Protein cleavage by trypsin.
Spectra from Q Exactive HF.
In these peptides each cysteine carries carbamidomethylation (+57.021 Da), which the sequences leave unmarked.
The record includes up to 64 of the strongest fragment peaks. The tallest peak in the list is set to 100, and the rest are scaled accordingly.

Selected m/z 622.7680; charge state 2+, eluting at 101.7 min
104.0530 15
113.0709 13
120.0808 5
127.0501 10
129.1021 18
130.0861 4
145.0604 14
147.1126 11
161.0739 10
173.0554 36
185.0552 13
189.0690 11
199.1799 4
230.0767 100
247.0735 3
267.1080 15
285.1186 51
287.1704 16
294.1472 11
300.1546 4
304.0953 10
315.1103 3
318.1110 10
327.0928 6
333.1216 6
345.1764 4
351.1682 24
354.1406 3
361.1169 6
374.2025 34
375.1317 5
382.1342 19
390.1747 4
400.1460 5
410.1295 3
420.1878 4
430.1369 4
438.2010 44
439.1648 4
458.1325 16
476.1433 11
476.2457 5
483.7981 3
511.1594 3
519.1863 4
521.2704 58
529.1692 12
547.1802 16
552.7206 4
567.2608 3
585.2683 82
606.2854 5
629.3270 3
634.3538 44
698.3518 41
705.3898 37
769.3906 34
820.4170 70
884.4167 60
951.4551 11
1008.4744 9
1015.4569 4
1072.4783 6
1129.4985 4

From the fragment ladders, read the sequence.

The precursor appears at m/z 622.7680 with charge 2+; its neutral mass is 1243.521 Da.

y series (read from the C-terminus; start 19.018, water plus a proton):
y1 147.1126: +128.0948 = K
y2 294.1472: +147.0346 = M(+15.99)
y3 351.1682: +57.0210 = G
y4 438.2010: +87.0328 = S
y5 585.2683: +147.0673 = F
y6 698.3518: +113.0835 = L/I
y7 769.3906: +71.0388 = A
y8 884.4167: +115.0261 = D
y9 1015.4569: +131.0402 = M
y10 1072.4783: +57.0214 = G
y11 1129.4985: +57.0202 = G
MH+ minus the last y ion: 115.03 = maybe D

b series | from N-terminus | start H+ (1.007):
b2 173.0554: +172.0481 = a gap, perhaps D + G
b3 230.0767: +57.0213 = G
b4 361.1169: +131.0402 = M
b5 476.1433: +115.0264 = D
b6 547.1802: +71.0369 = A

What the steps support is <115.03>GGMDALFSGM[+15.9949]K; they leave the rest open. Mass does not tell L from I, so L stands for either.

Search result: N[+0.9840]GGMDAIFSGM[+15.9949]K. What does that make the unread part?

115.03 = N[+0.9840] (calculated 115.027)
Total: 1243.521 Da calculated, 1243.521 Da from the precursor.

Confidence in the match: near certain
Fragment assignments:
147.1126 → y(1)
294.1472 → y(2)
351.1682 → y(3)
438.2010 → y(4)
585.2683 → y(5)
698.3518 → y(6)
769.3906 → y(7)
884.4167 → y(8)
1015.4569 → y(9)
1072.4783 → y(10)
1129.4985 → y(11)
173.0554 → b(2)
230.0767 → b(3)
361.1169 → b(4)
476.1433 → b(5)
547.1802 → b(6)
129.1021 → y(1)-H2O
130.0861 → y(1)-NH3
287.1704 → y(3)-CH4SO
374.2025 → y(4)-CH4SO
420.1878 → y(4)-H2O
521.2704 → y(5)-CH4SO
567.2608 → y(5)-H2O
634.3538 → y(6)-CH4SO
705.3898 → y(7)-CH4SO
820.4170 → y(8)-CH4SO
951.4551 → y(9)-CH4SO
1008.4744 → y(10)-CH4SO
458.1325 → b(5)-H2O
529.1692 → b(6)-H2O
145.0604 → a(2)
333.1216 → a(4)
519.1863 → a(6)
161.0739 → int(GM-CO)
189.0690 → int(GM)
247.0735 → int(MD)
300.1546 → int(DAI)
304.0953 → int(GMD)
318.1110 → int(MDA)
375.1317 → int(GMDA)
439.1648 → int(FSGM[+15.9949])
104.0530 → M immonium
120.0808 → F immonium